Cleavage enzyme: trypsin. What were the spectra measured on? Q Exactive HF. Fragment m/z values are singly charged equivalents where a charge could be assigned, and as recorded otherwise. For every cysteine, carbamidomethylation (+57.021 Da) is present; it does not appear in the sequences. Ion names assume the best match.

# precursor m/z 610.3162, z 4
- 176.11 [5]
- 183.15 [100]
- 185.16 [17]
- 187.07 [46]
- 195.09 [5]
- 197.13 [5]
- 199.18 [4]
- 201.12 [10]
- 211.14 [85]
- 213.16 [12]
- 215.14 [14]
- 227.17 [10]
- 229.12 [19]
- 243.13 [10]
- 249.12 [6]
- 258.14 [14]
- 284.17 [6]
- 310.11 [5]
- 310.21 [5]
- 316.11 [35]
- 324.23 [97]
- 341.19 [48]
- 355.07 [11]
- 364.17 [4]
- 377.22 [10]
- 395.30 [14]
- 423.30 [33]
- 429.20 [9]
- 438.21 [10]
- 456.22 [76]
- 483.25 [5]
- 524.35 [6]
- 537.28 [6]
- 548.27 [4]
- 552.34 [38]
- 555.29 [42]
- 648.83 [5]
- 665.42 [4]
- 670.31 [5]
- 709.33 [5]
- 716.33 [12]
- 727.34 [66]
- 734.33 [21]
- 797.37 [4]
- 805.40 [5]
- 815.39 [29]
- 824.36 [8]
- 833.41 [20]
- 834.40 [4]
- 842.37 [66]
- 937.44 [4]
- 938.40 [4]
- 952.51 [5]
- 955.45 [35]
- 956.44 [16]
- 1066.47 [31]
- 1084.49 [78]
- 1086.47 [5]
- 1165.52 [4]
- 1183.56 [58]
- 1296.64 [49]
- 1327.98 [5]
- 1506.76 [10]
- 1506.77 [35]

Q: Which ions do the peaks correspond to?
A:
284.17  y2+
341.19  y3+
456.22  y4+
555.29  y5+
670.31  y6+
727.34  y7+
364.17  y7++
842.37  y8+
955.45  y9+
1084.49  y10+
1183.56  y11+
1296.64  y12+
648.83  y12++
1506.77  y14+
187.07  b2+
316.11  b3+
429.20  b4+
734.33  b7+
833.41  b8+
438.21  y4-H2O+
709.33  y7-H2O+
824.36  y8-H2O+
937.44  y9-H2O+
1066.47  y10-H2O+
716.33  b7-H2O+
815.39  b8-H2O+
183.15  internal PI-CO
185.16  internal LV-CO
195.09  internal GH
197.13  internal VP
199.18  internal IL-CO
201.12  internal VE-CO
211.14  internal PI
213.16  internal LV
215.14  internal EL-CO
227.17  internal IL
229.12  internal VE
243.13  internal EL
249.12  internal FT
258.14  internal TGV
310.11  internal N[+0.9840]GH
310.21  internal VPI
324.23  internal PIL
423.30  internal VPIL
552.34  internal PILVE

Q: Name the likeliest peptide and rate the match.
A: GEELFTGVVPILVELDGDVN[+0.9840]GHK 0.99

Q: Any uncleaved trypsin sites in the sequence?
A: Zero missed sites.

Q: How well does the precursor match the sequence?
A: The theoretical m/z is 610.3167, which gives an error of -0.8 ppm.

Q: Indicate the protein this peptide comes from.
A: Green fluorescent protein (GFP, P42212, Aequorea victoria), residues 4 to 26.